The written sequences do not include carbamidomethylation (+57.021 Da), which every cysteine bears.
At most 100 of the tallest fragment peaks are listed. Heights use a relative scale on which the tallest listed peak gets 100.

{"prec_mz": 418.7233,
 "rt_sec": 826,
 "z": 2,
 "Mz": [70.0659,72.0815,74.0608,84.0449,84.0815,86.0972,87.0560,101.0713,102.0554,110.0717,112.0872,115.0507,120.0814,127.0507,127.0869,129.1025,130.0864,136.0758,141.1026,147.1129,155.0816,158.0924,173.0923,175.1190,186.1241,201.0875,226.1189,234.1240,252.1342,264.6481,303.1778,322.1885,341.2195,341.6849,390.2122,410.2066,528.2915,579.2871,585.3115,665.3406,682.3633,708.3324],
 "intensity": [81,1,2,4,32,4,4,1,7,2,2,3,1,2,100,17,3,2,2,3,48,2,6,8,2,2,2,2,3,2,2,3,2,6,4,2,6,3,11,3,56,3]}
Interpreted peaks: y1 +R 175.1190 | y3 +GA 303.1778 | y5 +PQ 528.2915 | y5++ 264.6481 | y6 +G 585.3115 | y7 +P 682.3633 | y7++ 341.6849 | y8++ +P 390.2122 | b2 +GP 155.0816 | b3 +P 252.1342 | y1-NH3 158.0924 | y7-NH3 665.3406 | b3-H2O 234.1240 | a2 127.0869 | parent-NH3++ 410.2066 | internal PQ 226.1189 | Imm-P 70.0659 | Imm-Q-NH3 84.0449 | Imm-Q 101.0713 | Imm-R-NH3 112.0872
Match: GPPGPQGAR, probability 0.99
Mods: none; Molecular formula: C35H57N13O11; Calculated monoisotopic mass: 835.4300 Da; Precursor neutral mass: 835.432 Da; Residues the ladder does not order: P5-Q6, G7-A8

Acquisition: The biological source of the sample is Homo sapiens. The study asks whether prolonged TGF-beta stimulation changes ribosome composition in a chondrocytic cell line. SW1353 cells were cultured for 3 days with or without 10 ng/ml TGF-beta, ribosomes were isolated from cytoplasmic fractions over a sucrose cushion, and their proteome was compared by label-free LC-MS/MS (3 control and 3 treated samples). Recorded for this sample: strain: SW1353; material: isolated ribosomes (cytoplasmic fraction); treatment: control (medium refresh); time: 3 days; medium: DMEM high glucose with 10% fetal calf serum; extract: sucrose cushion ribosome pellet. Digestion was done with trypsin. The instrument was Q Exactive HF.